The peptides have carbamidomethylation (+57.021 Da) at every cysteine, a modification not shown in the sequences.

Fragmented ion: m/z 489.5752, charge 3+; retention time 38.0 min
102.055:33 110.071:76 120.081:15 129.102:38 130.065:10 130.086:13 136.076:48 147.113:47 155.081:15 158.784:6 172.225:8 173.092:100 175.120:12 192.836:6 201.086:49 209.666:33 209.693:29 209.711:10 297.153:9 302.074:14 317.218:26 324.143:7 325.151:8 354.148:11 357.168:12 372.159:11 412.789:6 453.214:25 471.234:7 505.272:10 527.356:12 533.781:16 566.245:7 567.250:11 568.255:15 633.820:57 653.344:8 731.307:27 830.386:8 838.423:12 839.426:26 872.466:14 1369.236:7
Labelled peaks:
* 147.113 = y1 +K
* 317.218 = y3 +GL
* 527.356 = y5 +PI
* 872.466 = y8 +ESE
* 505.272 = y9++ +H
* 533.781 = y10++ +G
* 633.820 = y12++ +AE
* 201.086 = b2 +AE
* 129.102 = y1-H2O
* 130.086 = y1-NH3
* 173.092 = a2
* 102.055 = imm(E)
* 110.071 = imm(H)
Peptide matches:
#1 AEAEGHESEPIGLK (secure)
PTMs: none | Chemical formula: C62H99N17O24 | Theoretical neutral mass: 1465.7049 Da | Share of listed intensity explained: 54% | Cleavages seen: 7 of 13 | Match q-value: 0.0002 | Order taken from the database: A1-E2, A3-E4, E7-E9, P10-I11, G12-L13

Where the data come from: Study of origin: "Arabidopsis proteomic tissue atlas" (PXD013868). This sample is of Arabidopsis thaliana origin. Sample details: strain: Columbia-0; genotype: wild type. The proteins were cleaved with trypsin. The fragmentation method was HCD, and the measurements were made on Q Exactive HF.